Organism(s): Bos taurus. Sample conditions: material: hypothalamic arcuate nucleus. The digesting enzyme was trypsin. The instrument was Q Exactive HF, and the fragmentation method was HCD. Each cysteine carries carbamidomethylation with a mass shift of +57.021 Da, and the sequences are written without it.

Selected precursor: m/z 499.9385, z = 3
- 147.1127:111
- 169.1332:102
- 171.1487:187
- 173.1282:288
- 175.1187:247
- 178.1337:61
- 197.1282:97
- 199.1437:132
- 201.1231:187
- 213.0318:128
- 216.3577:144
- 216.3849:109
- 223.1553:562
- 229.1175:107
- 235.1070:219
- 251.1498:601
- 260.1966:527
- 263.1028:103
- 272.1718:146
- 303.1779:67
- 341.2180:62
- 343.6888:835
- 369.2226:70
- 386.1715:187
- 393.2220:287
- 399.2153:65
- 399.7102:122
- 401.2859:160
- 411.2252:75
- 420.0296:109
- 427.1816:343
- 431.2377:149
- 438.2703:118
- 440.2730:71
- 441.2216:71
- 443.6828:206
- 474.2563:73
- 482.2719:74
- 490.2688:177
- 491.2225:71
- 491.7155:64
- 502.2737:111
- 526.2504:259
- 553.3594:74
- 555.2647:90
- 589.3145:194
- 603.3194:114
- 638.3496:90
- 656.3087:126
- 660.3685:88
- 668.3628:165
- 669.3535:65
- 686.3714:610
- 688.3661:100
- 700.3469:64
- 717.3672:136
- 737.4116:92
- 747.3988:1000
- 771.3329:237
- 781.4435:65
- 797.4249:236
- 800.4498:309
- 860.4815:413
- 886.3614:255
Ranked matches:
#1 KEPIEALNTAQGAR, probability 90%
Mods: none
Formula: C63H108N20O22
Theoretical neutral mass: 1496.7947 Da
Precursor error: -0.7 ppm
Share of listed intensity explained: 11%
Backbone bonds with an ion: 7 of 13
Observed mass: 1496.794 Da
Residues the ladder does not order: K1-A6, G12-A13
Fragment matches:
mz,ion
175.1187,y1+
303.1779,y3+
431.2377,y4+
502.2737,y5+
589.3145,b11-H2O++
603.3194,y6+
668.3628,b6+
700.3469,y7-NH3+
717.3672,y7+
781.4435,b7+